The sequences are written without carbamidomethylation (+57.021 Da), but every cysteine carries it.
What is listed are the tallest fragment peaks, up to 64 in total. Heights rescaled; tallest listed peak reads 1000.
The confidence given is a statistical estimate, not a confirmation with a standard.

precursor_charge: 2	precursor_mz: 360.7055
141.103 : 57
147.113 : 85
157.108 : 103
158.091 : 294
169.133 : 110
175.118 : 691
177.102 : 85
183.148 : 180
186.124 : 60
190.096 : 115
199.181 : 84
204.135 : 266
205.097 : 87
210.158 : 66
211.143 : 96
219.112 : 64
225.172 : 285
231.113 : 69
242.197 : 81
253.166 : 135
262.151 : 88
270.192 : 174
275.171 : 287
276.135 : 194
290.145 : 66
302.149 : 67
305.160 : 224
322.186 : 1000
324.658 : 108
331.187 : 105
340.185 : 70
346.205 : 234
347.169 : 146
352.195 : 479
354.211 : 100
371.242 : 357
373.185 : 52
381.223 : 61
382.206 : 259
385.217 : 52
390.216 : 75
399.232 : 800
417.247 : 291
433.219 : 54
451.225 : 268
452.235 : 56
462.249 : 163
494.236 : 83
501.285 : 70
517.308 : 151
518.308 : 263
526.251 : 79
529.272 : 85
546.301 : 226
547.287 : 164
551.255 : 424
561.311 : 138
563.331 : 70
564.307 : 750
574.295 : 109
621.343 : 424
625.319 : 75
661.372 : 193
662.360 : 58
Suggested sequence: VGFAAAGK
Probability: 99%
Elemental formula: C33H53N9O9 | Theoretical neutral mass: 719.3966 Da | Intensity explained: 29% | Bond coverage: 7 of 7 | Protein: Proteasome subunit alpha (prcA, P9WHU1) | Observed mass: 719.396 Da
Peaks accounted for: {"564.307": "y6", "352.195": "prec-NH3(2+)", "621.343": "y7", "417.247": "y5", "275.171": "y3", "204.135": "y2", "346.205": "y4", "546.301": "a7", "276.135": "int(GFA)", "547.287": "y6-NH3", "574.295": "b7", "147.113": "y1", "186.124": "y2-H2O"}
Further peaks fit a co-eluting peptide: APGFGDR, 2+, precursor 360.18. Ions: y1 175.118, y2 290.145, y3 347.169, b4 373.185, y4 494.236, y5 551.255

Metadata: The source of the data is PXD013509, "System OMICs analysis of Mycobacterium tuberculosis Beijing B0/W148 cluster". The sample derives from Mycobacterium tuberculosis. Sample details: material: cells; medium: Middlebrook 7H9 with OADC; extract: whole-cell lysate, in-gel trypsin digest. Digest: trypsin. Mass spectrometer: Q Exactive.